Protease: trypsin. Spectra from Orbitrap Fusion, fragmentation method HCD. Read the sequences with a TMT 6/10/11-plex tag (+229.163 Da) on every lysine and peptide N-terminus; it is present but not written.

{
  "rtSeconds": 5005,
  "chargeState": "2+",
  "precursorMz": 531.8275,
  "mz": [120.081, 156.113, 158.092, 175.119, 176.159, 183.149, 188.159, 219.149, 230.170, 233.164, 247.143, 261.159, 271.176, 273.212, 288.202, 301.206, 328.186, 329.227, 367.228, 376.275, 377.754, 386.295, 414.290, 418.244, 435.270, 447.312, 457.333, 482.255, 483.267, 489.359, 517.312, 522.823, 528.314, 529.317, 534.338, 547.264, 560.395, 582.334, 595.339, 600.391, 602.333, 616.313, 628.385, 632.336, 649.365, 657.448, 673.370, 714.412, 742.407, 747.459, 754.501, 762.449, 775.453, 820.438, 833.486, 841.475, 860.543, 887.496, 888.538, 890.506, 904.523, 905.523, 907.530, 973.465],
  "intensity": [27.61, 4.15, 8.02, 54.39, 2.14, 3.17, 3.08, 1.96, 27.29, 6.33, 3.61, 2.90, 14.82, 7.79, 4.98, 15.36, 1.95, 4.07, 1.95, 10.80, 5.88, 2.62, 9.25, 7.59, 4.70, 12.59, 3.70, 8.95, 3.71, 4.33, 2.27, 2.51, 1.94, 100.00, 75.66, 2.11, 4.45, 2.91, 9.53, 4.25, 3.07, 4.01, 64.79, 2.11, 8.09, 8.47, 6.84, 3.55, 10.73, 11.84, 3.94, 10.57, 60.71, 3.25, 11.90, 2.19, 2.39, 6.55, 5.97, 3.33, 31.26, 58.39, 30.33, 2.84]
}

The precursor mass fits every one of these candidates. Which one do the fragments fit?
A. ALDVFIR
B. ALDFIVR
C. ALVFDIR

A fits best. For the b and y ions, the match counts are 12 for A, 8 for B and 8 for C.

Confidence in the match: 99%
Annotation: [(120.081, "Imm-F"), (158.092, "y1-NH3"), (175.119, "y1"), (219.149, "int VF-CO"), (230.170, "tag ion"), (233.164, "int FI-CO"), (247.143, "int VF"), (261.159, "int FI"), (271.176, "y2-NH3"), (273.212, "a1"), (288.202, "y2"), (301.206, "b1"), (328.186, "int LDV"), (386.295, "a2"), (414.290, "b2"), (418.244, "y3-NH3"), (435.270, "y3"), (517.312, "y4-NH3"), (522.823, "prec-H2O++"), (529.317, "b3"), (534.338, "y4"), (600.391, "a4"), (628.385, "b4"), (632.336, "y5-NH3"), (649.365, "y5"), (747.459, "a5"), (762.449, "y6"), (775.453, "b5"), (860.543, "a6"), (888.538, "b6")]
Probably co-isolated: HDLFVPPIAK, 3+, precursor 532.33. Ions: y1 376.275, y2 447.312, b2 482.255, y3 560.395, b3 595.339, y4 657.448, b4 742.407, y5 754.501, b5 841.475